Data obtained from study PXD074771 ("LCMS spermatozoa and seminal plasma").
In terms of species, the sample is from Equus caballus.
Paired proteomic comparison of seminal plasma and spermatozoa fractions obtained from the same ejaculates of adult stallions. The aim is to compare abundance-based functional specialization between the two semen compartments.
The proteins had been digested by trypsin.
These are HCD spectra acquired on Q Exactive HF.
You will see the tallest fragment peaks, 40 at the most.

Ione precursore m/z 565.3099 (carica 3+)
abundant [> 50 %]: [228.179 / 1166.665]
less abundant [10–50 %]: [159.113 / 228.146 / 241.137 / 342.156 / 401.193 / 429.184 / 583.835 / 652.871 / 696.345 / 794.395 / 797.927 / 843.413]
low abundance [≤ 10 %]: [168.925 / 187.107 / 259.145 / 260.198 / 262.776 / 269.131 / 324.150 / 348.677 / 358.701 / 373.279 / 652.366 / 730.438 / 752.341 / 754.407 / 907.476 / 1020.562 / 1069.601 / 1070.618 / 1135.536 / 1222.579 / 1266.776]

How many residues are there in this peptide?
It contains 15 residues.

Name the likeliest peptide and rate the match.
VSGFHPPEIEIDLLK (99%)

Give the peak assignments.
ion	m/z
a2	159.113
b2	187.107
y2	260.198
internal GFH	342.156
y3	373.279
internal SGFH	429.184
y10²⁺	583.835
y11²⁺	652.366
y11²⁺+i	652.871
y6	730.438
y13²⁺	754.407
y14²⁺	797.927
y9	1069.601
y10	1166.665